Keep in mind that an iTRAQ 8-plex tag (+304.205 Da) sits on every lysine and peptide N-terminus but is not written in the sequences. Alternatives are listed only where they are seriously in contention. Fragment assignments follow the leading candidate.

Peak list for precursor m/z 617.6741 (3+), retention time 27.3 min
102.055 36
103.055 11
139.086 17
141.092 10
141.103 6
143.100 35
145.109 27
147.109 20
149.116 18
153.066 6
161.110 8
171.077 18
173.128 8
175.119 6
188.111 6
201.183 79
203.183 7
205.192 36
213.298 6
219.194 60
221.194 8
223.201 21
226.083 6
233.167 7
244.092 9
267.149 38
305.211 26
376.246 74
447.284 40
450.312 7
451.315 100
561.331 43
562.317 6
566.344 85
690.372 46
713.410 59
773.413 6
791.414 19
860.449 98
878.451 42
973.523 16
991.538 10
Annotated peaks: 451.315 is y1+ +K; 566.344 is y2+ +D; 713.410 is y3+ +F; 376.246 is b1+ +A; 447.284 is b2+ +A; 561.331 is b3+ +N; 690.372 is b4+ +E; 791.414 is b5+ +T; 878.451 is b6+ +S; 991.538 is b7+ +I; 773.413 is b5-H2O+; 860.449 is b6-H2O+; 973.523 is b7-H2O+; 226.083 is internal NE-H2O; 244.092 is internal NE; 102.055 is imm. E; 305.211 is whole tag
Leading candidate: AANETSIFFDK
Probability correct: 99%
Not ruled out: none
PTMs: only the fixed ones | Molecular formula: C70[13C]14H131N19[15N]2O25 | Mass error: -1.7 ppm | Intensity explained: 60% | Bonds covered: 10 of 10 | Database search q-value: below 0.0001 | Order not fixed by the main ion series: none

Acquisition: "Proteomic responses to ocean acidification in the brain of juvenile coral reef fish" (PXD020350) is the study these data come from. The sample derives from Acanthochromis polyacanthus. Conditions of this sample: material: whole brain; time: juvenile, 5 weeks old; extract: protein, tryptic peptides, SCX fractionated; mixed channels: control and elevated CO2 (short-term, long-term, inter-generational) for sensitive and tolerant parental phenotypes. Digest: trypsin. Acquisition instrument: Q Exactive HF.